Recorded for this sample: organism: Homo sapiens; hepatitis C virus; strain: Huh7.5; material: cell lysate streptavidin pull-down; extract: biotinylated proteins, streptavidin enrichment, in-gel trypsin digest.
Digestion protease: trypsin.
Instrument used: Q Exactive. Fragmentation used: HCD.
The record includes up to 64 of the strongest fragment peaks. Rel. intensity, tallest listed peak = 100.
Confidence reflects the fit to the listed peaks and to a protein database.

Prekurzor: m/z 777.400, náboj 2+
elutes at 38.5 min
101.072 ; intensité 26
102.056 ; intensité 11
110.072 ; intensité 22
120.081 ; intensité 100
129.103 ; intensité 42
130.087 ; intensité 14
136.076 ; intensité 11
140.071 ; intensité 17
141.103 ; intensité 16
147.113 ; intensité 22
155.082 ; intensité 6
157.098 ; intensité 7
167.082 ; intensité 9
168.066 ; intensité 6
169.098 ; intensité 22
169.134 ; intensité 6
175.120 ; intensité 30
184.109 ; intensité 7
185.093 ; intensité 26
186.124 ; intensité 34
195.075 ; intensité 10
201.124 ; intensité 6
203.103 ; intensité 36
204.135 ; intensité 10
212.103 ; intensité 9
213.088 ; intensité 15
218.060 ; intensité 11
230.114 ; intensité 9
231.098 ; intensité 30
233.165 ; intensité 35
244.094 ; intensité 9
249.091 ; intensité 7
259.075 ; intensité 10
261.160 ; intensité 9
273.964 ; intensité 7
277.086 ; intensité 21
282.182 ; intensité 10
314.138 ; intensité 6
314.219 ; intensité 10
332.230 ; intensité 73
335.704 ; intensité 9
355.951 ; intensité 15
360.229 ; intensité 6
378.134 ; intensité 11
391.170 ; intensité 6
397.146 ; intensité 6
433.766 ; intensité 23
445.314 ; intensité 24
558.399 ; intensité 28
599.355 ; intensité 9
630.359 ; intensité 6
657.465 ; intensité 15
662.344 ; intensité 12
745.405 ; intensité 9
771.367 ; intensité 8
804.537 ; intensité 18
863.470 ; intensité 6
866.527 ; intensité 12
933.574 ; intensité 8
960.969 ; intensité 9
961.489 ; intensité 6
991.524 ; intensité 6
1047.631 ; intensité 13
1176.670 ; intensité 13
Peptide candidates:
* TEM(ox)ENEFVLIK(cam)K	medium
Measured neutral mass: 1552.785 Da
Assigned peaks: 102.056 [Imm-E] | 120.081 [Imm-F] | 129.103 [y1-H2O] | 130.087 [y1-NH3] | 147.113 [y1] | 203.103 [a2] | 213.088 [b2-H2O] | 231.098 [b2] | 244.094 [int(EN)] | 249.091 [int(EM(ox)-CO)] | 259.075 [int(EM(ox)-H2O)] | 277.086 [int(EM(ox))] | 314.138 [b3-CH4SO] | 314.219 [y2-H2O] | 332.230 [y2] | 360.229 [int(FVL)] | 378.134 [b3] | 445.314 [y3] | 558.399 [y4] | 657.465 [y5] | 745.405 [precursor-CH4SO++] | 804.537 [y6] | 933.574 [y7] | 1047.631 [y8] | 1176.670 [y9]